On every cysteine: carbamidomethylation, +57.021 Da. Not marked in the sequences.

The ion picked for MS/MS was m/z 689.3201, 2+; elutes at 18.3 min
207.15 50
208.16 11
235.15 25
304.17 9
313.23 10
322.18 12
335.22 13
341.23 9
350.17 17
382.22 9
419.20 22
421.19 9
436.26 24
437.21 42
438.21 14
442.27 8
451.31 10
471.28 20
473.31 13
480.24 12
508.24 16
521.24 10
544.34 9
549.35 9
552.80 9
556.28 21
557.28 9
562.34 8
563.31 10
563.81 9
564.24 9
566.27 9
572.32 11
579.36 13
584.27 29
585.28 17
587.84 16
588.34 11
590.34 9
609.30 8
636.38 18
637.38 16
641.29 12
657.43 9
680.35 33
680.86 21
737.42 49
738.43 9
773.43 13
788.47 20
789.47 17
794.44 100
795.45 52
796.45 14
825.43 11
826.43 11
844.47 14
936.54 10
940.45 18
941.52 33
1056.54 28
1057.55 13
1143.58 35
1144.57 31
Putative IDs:
  SFSDFGTSLTMGK, near certain
PTMs: none
Chemical formula: C60H92N14O21S
Bond coverage: 9 of 12
Protein: Uncharacterized protein YJL132W (YJL132W, P47014)
Location: 334-346
Residues the ladder does not order: S1-F2, M11-K13
Peak labels:
| m/z | ion |
|---|---|
| 335.22 | y3 +MGK |
| 436.26 | y4 +T |
| 549.35 | y5 +L |
| 636.38 | y6 +S |
| 737.42 | y7 +T |
| 794.44 | y8 +G |
| 941.52 | y9 +F |
| 471.28 | y9(2+) |
| 1056.54 | y10 +D |
| 1143.58 | y11 +S |
| 572.32 | y11(2+) |
| 235.15 | b2 +SF |
| 322.18 | b3 +S |
| 437.21 | b4 +D |
| 584.27 | b5 +F |
| 641.29 | b6 +G |
| 304.17 | b3-H2O |
| 566.27 | b5-H2O |
| 207.15 | a2 |
| 556.28 | a5 |
| 419.20 | b4-H2O or y4-NH3 |
| 680.35 | precursor-H2O(2+) |
| 438.21 | b4 isotope |
| 738.43 | y7 isotope |
| 795.45 | y8 isotope |
| 1057.55 | y10 isotope |
| 1144.57 | y11 isotope |

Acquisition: Origin (species): Saccharomyces cerevisiae. The digesting enzyme was trypsin. Low-resolution MS/MS; allow 0.5 m/z on fragment masses.